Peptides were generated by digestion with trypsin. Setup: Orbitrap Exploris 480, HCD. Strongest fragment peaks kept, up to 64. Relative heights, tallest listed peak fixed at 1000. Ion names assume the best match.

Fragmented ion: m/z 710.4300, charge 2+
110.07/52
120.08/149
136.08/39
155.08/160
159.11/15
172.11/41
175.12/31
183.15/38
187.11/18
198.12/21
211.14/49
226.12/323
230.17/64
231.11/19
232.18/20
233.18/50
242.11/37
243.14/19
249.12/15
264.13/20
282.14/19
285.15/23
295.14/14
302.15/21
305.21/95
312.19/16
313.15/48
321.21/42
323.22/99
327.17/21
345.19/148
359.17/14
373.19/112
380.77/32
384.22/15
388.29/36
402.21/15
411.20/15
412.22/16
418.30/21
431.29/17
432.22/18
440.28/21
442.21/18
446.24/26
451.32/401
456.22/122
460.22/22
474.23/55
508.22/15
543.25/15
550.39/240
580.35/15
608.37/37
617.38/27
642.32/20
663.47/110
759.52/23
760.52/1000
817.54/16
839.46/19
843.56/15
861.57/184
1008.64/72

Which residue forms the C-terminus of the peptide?
K = lysine.

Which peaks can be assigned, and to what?
451.32: y1
550.39: y2
663.47: y3
760.52: y4
861.57: y5
431.29: y5^2
1008.64: y6
617.38: y9^2
187.11: b2
412.22: b5
843.56: y5-H2O
608.37: y9-H2O^2
642.32: b7-H2O
159.11: a2
384.22: a5
155.08: int. PG
183.15: int. PL-CO
211.14: int. PL
226.12: int. PGA
231.11: int. FT-H2O
242.11: int. SPG
249.12: int. FT
312.19: int. TPL
313.15: int. SPGA
373.19: int. PGAF
474.23: int. PGAFT
120.08: imm(F)
305.21: intact tag

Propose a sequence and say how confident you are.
{"VSPGAFTPLVK[TMTpro]": "near certain"}